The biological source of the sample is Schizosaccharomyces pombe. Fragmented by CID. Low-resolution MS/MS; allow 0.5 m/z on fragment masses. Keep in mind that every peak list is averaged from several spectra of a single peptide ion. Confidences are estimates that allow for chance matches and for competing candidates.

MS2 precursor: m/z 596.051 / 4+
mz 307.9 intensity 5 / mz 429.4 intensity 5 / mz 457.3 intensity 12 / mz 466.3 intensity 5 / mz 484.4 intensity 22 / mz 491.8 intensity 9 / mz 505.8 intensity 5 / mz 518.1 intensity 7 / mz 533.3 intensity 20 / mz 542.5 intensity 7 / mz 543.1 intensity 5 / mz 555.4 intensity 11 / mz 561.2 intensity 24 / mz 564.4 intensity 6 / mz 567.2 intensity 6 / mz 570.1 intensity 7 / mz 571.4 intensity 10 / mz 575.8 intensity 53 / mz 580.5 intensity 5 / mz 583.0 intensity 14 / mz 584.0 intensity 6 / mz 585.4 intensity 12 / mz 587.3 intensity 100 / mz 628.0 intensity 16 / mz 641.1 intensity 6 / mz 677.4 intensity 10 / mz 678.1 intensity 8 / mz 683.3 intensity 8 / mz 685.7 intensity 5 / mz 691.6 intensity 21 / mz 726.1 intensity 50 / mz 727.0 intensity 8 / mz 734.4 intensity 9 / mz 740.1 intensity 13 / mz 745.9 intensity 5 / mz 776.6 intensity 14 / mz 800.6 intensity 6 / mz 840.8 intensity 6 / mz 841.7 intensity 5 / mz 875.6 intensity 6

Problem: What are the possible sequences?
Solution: YKDYLM[Oxidation]TPVGNPEGADKPNKK, very strong, 99%

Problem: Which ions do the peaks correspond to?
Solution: y5 2+ (307.9); y8 2+ (429.4); b7 2+ (466.3); y14 3+ (484.4); y10-H2O 2+ (533.3); y10 2+ (542.5); b9 2+ (564.4); b4 (570.1); y12 2+ (628.0); y13 2+ (677.4); b5 (683.3); y14 2+ (726.1); y15 2+ (776.6); y7 (800.6)

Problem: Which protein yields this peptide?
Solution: Fructose-bisphosphate aldolase (fba1, P36580), residues 306 to 326.

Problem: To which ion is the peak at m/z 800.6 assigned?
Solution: m/z 800.6 = y7; the last 7 residues (ADKPNKK), charge 1+.